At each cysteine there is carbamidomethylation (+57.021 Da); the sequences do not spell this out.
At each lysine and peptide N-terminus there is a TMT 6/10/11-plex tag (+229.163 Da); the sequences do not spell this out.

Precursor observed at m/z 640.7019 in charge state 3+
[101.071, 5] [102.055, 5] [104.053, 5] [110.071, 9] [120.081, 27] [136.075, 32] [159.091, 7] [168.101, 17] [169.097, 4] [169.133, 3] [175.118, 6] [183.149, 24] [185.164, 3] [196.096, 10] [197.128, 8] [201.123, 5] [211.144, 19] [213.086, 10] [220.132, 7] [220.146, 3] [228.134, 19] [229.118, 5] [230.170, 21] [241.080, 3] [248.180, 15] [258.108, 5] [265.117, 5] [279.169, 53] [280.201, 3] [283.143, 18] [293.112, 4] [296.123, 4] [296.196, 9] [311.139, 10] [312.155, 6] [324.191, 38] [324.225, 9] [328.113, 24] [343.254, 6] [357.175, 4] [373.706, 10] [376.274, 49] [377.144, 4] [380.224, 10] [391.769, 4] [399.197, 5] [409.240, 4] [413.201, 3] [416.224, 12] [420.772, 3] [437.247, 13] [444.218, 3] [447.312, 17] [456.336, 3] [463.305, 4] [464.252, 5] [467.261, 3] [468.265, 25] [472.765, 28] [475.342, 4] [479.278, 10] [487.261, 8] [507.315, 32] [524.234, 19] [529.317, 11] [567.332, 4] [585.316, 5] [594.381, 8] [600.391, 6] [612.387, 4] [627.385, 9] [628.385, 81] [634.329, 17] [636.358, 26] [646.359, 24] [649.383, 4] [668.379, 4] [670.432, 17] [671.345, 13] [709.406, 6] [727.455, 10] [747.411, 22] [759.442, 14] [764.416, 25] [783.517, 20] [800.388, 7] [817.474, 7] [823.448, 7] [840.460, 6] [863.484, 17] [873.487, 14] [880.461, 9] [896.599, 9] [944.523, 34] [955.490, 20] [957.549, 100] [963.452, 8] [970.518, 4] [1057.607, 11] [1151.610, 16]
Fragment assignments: 376.274 (y1), 507.315 (y2), 636.358 (y3), 764.416 (y4), 863.484 (y5), 343.254 (b1), 646.359 (b4), 759.442 (b5), 873.487 (b6), 944.523 (b7), 1057.607 (b8), 373.706 (y4-H2O++), 101.071 (Imm-Q), 102.055 (Imm-E), 104.053 (Imm-M), 230.170 (cleaved tag)
Candidate peptides:
- LSSELNAIVQEMK | 0.99
Elemental formula: C78[13C]8H148N18[15N]2O26S
Calculated mass: 1919.0803 Da
Intensity explained: 22%
Measured neutral mass: 1919.084 Da
Order not fixed by the main ion series: S2-E4

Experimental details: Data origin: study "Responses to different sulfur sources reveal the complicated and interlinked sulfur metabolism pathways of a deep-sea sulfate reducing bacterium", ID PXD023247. Material from Oceanidesulfovibrio marinus was analysed. Recorded for this sample: run type: fraction series; strain: CS1; material: cells. Enzyme used for proteolysis: trypsin. Precursors were fragmented using HCD; instrument: Q Exactive Plus.